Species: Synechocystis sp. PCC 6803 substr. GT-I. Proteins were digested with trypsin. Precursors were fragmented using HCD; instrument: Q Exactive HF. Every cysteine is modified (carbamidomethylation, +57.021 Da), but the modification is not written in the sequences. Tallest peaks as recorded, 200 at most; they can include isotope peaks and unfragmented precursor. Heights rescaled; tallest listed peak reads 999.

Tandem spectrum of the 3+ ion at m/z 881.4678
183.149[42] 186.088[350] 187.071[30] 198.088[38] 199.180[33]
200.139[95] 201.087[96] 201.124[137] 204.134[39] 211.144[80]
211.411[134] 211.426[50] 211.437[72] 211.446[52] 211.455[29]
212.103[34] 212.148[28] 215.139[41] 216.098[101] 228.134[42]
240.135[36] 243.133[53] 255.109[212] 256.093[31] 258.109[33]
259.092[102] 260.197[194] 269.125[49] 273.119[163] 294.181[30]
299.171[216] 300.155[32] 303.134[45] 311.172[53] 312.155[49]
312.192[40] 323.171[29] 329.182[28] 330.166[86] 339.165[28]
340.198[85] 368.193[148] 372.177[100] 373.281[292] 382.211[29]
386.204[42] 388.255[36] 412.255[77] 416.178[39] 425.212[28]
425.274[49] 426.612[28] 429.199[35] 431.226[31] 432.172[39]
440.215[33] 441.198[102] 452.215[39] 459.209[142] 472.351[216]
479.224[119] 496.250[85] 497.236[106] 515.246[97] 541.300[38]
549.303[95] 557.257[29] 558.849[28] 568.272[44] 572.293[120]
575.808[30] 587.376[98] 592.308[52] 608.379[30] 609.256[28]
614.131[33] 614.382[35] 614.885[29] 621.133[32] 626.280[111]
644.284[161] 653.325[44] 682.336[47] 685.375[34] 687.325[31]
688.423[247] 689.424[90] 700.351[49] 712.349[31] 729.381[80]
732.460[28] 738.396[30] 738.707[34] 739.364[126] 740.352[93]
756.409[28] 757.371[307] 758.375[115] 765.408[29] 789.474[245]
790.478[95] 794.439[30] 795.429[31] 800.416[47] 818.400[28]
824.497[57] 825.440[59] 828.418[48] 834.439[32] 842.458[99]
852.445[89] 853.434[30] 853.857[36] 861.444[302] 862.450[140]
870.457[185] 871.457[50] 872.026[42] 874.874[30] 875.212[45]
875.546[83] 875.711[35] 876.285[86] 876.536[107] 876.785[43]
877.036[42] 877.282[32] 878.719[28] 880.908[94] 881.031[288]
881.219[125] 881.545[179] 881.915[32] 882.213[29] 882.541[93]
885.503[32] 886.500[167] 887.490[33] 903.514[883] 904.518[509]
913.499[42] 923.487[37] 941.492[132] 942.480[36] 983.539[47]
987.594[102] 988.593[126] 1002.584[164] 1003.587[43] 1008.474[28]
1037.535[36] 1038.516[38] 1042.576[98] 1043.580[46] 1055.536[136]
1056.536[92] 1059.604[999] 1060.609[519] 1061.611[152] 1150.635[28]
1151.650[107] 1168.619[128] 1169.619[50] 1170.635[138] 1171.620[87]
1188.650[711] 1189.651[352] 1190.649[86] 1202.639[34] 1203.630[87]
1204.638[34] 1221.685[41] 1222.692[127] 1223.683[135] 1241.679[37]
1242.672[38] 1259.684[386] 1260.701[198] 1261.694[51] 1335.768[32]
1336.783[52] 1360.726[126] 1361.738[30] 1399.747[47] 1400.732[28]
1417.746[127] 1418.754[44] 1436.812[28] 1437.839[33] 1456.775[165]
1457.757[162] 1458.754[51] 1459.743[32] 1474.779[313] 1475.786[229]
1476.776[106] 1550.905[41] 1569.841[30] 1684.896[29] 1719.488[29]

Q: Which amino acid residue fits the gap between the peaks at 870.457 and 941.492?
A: The distance between the peaks is 71.035, which fits the residue mass of alanine (A), 71.037.

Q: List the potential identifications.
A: {"GQSLEEILANLGGTAEGVNTTDVLIK": "very strong"}

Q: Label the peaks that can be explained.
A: 186.088 -> b2; 187.071 -> internal EG; 198.088 -> internal QS-H2O; 200.139 -> internal NL-CO; 201.087 -> internal AE; 201.124 -> internal SL; 215.139 -> internal LE-CO; 216.098 -> internal QS; 228.134 -> internal NL; 243.133 -> internal LE; 255.109 -> b3-H2O; 256.093 -> b3-NH3; 258.109 -> internal AEG; 259.092 -> internal EE; 260.197 -> y2; 273.119 -> b3; 299.171 -> internal LAN; 311.172 -> internal QSL-H2O; 312.155 -> internal SLE-H2O; 329.182 -> internal QSL; 330.166 -> internal SLE; 368.193 -> b4-H2O; 372.177 -> internal LEE; 373.281 -> y3; 386.204 -> b4; 412.255 -> internal ILAN; 432.172 -> internal NTTD; 459.209 -> internal SLEE; 472.351 -> y4; 497.236 -> b5-H2O; 515.246 -> b5; 587.376 -> y5; 626.280 -> b6-H2O; 644.284 -> b6; 688.423 -> y6; 689.424 -> y6 iso1; 729.381 -> y15-NH3²⁺; 739.364 -> b7-H2O; 740.352 -> b7-NH3; 757.371 -> b7; 758.375 -> b7 iso1; 789.474 -> y7; 790.478 -> y7 iso1; 794.439 -> y16²⁺; 842.458 -> a8; 852.445 -> b8-H2O; 853.434 -> b8-NH3; 870.457 -> b8; 871.457 -> b8 iso1; 885.503 -> y8-H2O; 903.514 -> y8; 904.518 -> y8 iso1; 913.499 -> a9; 923.487 -> b9-H2O; 941.492 -> b9; 1002.584 -> y9; 1003.587 -> y9 iso1; 1037.535 -> b10-H2O; 1038.516 -> b10-NH3; 1042.576 -> y10-NH3; 1043.580 -> y10-NH3 iso1; 1055.536 -> b10; 1056.536 -> b10 iso1; 1059.604 -> y10; 1060.609 -> y10 iso1; 1061.611 -> y10 iso2; 1168.619 -> b11; 1169.619 -> b11 iso1; 1170.635 -> y11-H2O; 1171.620 -> y11-NH3; 1188.650 -> y11; 1189.651 -> y11 iso1; 1190.649 -> y11 iso2; 1241.679 -> y12-H2O; 1242.672 -> y12-H2O iso1; 1259.684 -> y12; 1360.726 -> y13; 1361.738 -> y13 iso1; 1399.747 -> y14-H2O; 1400.732 -> y14-NH3; 1417.746 -> y14; 1418.754 -> y14 iso1; 1456.775 -> y15-H2O; 1457.757 -> y15-NH3; 1458.754 -> y15-NH3 iso1; 1474.779 -> y15; 1475.786 -> y15 iso1; 1476.776 -> y15 iso2; 1569.841 -> y16-H2O

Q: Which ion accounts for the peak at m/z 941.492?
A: The peak at m/z 941.492 belongs to b9, i.e. the first 9 residues (GQSLEEILA), charge 1+.

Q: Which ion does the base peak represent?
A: That peak, m/z 1059.604, is y10: the last 10 residues (GVNTTDVLIK), charge 1+.

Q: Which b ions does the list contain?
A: b2, b3, b4, b5, b6, b7, b8, b9, b10 and b11.